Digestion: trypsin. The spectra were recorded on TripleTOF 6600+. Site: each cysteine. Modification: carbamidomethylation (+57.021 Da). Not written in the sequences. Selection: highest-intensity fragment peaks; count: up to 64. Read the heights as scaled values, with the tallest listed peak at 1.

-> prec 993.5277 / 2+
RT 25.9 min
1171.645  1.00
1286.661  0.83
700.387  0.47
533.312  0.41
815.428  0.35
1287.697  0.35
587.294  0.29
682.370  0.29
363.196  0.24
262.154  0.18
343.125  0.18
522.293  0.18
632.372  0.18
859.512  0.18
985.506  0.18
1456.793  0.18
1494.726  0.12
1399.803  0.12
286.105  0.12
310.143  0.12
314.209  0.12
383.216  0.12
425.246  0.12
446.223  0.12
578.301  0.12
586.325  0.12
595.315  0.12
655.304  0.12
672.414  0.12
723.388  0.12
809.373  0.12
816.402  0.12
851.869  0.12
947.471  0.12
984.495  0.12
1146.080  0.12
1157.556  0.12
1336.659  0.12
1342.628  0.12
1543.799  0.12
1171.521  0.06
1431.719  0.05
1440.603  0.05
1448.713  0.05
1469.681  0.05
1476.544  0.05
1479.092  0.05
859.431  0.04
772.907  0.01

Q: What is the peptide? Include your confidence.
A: LLSESGIDPNTNIVGLTSR, 0.99

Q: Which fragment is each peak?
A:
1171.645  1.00 y11
1286.661  0.83 y12
700.387  0.47 b7
533.312  0.41 y5
815.428  0.35 b8
1287.697  0.35 unknown
587.294  0.29 b6
682.370  0.29 b7-H2O
363.196  0.24 y3
262.154  0.18 y2
343.125  0.18 unknown
522.293  0.18 unknown
632.372  0.18 y6
859.512  0.18 y8
985.506  0.18 unknown
1456.793  0.18 y14
1494.726  0.12 unknown
1399.803  0.12 unknown
286.105  0.12 unknown
310.143  0.12 unknown
314.209  0.12 b3
383.216  0.12 unknown
425.246  0.12 b4-H2O
446.223  0.12 unknown
578.301  0.12 unknown
586.325  0.12 y11 2+
595.315  0.12 unknown
655.304  0.12 unknown
672.414  0.12 unknown
723.388  0.12 unknown
809.373  0.12 unknown
816.402  0.12 unknown
851.869  0.12 unknown
947.471  0.12 unknown
984.495  0.12 unknown
1146.080  0.12 unknown
1157.556  0.12 unknown
1336.659  0.12 b13-H2O
1342.628  0.12 unknown
1543.799  0.12 y15
1171.521  0.06 unknown
1431.719  0.05 unknown
1440.603  0.05 unknown
1448.713  0.05 unknown
1469.681  0.05 unknown
1476.544  0.05 unknown
1479.092  0.05 unknown
859.431  0.04 unknown
772.907  0.01 unknown

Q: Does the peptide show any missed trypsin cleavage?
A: No missed cleavages.

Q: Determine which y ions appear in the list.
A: y2, y3, y5, y6, y8, y11, y12, y14 and y15.

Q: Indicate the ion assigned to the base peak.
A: The ion observed at m/z 1171.645 is y11. It represents the last 11 residues (PNTNIVGLTSR), charge 1+.

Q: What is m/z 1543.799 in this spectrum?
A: It is y15 at m/z 1543.799: the last 15 residues (SGIDPNTNIVGLTSR), charge 1+.